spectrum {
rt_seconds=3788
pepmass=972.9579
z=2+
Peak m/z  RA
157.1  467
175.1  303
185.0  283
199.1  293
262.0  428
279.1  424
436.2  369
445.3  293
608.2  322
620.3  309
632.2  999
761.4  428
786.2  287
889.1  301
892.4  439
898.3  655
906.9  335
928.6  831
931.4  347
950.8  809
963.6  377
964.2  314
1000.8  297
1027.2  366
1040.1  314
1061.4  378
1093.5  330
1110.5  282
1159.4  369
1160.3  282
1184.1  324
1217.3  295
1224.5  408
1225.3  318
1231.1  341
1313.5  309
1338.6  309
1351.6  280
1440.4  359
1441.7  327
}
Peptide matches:
#1 YDLLCLYYHEPVSSDK - 99%
Modified residues: none
Elemental formula: C89H129N19O28S
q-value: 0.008
Protein: Calsequestrin-2 (CASQ2, O14958)
Species: Homo sapiens
Order not shown by the fragments: Y1-D2, P11-V12, D15-K16
Fragment assignments: y2 262.0 | y4 436.2 | y6 632.2 | y7 761.4 | y8 898.3 | y9 1061.4 | y10 1224.5 | y12 1440.4 | b2 279.1 | b5 608.2 | b10 1313.5 | parent-H2O^2 963.6

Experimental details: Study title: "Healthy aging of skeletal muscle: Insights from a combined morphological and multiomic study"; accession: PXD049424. Species of origin: Homo sapiens. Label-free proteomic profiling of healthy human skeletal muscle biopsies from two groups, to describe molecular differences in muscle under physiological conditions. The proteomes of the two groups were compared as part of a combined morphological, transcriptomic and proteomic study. Cryosections lysed in SDS buffer with sonication, reduced (TCEP), alkylated (IAA), S-Trap trypsin digestion; nano-LC C18 120 min gradient, DIA acquisition on Orbitrap with iRT standards; MaxQuant library-based LFQ. Recorded for this sample: material: skeletal muscle biopsy; clinical group: healthy (no neuromuscular disorder); extract: whole tissue protein lysate, tryptic digest. The peptides come from proteins digested with trypsin. Instrument: Orbitrap Fusion Lumos, HCD. Fragments were measured at unit resolution, so match them within 0.5 m/z.